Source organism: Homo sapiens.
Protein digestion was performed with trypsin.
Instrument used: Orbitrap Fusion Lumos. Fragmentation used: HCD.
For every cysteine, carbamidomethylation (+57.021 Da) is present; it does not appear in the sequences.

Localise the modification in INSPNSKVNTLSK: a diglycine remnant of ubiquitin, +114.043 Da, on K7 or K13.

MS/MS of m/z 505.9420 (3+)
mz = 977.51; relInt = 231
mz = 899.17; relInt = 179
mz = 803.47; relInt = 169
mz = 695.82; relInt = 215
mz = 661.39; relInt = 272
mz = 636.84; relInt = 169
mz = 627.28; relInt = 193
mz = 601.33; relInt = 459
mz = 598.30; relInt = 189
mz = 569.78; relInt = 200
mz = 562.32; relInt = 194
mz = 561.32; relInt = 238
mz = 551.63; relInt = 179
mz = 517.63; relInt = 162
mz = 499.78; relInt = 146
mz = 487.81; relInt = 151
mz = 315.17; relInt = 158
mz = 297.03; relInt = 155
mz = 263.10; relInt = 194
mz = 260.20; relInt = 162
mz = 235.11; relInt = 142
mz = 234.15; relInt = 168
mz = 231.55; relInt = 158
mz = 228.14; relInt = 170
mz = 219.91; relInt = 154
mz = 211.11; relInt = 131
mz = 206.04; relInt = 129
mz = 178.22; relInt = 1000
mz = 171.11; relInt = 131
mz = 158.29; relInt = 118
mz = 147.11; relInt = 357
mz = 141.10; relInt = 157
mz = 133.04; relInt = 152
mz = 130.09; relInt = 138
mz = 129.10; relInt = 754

The site of modification is K7; the peptide is INSPNSK[GG]VNTLSK. A fit to y1 at 147.11, y2 at 234.15 and y6 at 661.39 is obtained with K7 and not with K13.

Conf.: 99%
Matched peaks:
129.10  y1-H2O
130.09  y1-NH3
147.11  y1
211.11  b2-NH3
228.14  b2
234.15  y2
315.17  b3
562.32  y5
601.33  y10++
661.39  y6